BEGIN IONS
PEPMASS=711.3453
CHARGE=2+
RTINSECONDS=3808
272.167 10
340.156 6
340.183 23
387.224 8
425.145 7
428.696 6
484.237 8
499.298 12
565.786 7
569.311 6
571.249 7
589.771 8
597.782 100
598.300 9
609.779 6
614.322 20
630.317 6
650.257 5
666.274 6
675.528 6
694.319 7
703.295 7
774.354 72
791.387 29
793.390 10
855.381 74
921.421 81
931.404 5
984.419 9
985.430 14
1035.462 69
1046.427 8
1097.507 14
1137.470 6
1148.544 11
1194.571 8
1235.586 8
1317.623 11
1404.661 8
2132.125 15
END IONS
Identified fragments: 272.167 y2 | 499.298 y4 | 614.322 y5 | 774.354 y6 | 921.421 y7 | 1035.462 y8 | 1148.544 y9 | 1235.586 y10 | 387.224 b4 | 609.779 y10-NH3++ | 1317.623 y11-NH3 | 484.237 b5-NH3 | 630.317 b6-H2O
Likeliest peptide: SVSLNFC(cam)DLNPR
Estimated confidence: 0.99
Alternatives: none
Modifications: carbamidomethylation on C7 | Formula: C60H96N18O20S | Matched intensity: 44% | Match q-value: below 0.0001 | From protein: Complement C1q subcomponent subunit A (c1qa, A0A6P6M3N5) | Protein positions: 184-195 | Neutral mass: 1420.676 Da

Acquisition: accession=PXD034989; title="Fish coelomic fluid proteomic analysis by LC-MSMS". Protease: trypsin. Acquisition was done on timsTOF Pro.